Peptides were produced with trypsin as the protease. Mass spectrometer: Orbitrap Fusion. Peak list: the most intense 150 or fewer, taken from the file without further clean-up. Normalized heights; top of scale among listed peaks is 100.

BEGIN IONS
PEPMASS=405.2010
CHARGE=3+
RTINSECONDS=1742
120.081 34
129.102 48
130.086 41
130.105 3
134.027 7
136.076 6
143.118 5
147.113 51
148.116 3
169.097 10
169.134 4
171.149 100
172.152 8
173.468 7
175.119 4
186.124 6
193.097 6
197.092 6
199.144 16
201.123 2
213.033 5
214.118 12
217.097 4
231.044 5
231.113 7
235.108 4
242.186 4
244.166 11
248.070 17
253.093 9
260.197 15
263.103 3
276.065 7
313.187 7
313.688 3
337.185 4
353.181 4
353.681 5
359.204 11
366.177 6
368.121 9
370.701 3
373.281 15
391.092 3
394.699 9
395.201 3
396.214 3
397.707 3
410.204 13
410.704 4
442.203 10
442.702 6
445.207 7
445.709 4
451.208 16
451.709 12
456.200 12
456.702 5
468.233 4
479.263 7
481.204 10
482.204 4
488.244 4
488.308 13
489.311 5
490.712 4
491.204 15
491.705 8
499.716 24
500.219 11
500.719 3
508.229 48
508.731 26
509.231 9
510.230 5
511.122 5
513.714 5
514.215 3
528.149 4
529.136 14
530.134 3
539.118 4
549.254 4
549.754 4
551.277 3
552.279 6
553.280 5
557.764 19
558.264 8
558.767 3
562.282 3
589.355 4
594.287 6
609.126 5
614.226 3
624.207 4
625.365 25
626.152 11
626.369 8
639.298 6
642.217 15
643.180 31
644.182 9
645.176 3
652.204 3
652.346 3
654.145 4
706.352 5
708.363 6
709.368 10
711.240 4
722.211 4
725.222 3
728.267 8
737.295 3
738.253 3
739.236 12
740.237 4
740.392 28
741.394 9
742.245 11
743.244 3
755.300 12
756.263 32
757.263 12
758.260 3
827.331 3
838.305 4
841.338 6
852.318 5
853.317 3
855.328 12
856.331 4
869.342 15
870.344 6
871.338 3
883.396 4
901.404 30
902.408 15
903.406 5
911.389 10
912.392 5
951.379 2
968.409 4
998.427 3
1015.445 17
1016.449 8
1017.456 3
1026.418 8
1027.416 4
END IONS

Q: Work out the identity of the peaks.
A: 147.113 = y1, 260.197 = y2, 373.281 = y3, 488.308 = y4, 625.365 = y5, 740.392 = y6, 370.701 = y6^2+, 901.404 = y7, 451.208 = y7^2+, 1015.445 = y8, 508.229 = y8^2+, 557.764 = y9^2+, 199.144 = b2, 313.187 = b3, 129.102 = y1-H2O, 130.086 = y1-NH3, 242.186 = y2-H2O, 883.396 = y7-H2O, 442.203 = y7-H2O^2+, 998.427 = y8-NH3, 499.716 = y8-NH3^2+, 549.254 = y9-NH3^2+, 171.149 = a2, 186.124 = int(VN-CO), 214.118 = int(VN), 248.070 = int(NC(cm)-CO), 253.093 = int(DH), 276.065 = int(NC(cm)), 366.177 = int(HDL), 368.121 = int(DHD), 391.092 = int(NC(cm)D), 479.263 = int(HDLL), 481.204 = int(DHDL), 528.149 = int(NC(cm)DH), 529.136 = int(C(cm)DHD), 130.105 = y1-H2O iso1, 148.116 = y1 iso1, 172.152 = a2 iso1, 442.702 = y7-H2O^2+ iso1, 451.709 = y7^2+ iso1, 482.204 = int(DHDL) iso1, 489.311 = y4 iso1, 500.219 = y8-NH3^2+ iso1, 500.719 = y8-NH3^2+ iso2, 508.731 = y8^2+ iso1, 509.231 = y8^2+ iso2, 530.134 = int(C(cm)DHD) iso1, 549.754 = y9-NH3^2+ iso1, 558.264 = y9^2+ iso1, 558.767 = y9^2+ iso2, 626.369 = y5 iso1, 741.394 = y6 iso1, 902.408 = y7 iso1, 903.406 = y7 iso2, 1016.449 = y8 iso1, 1017.456 = y8 iso2

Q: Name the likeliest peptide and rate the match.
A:
* VVNC(cm)DHDLLK	near certain

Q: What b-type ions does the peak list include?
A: b2 and b3.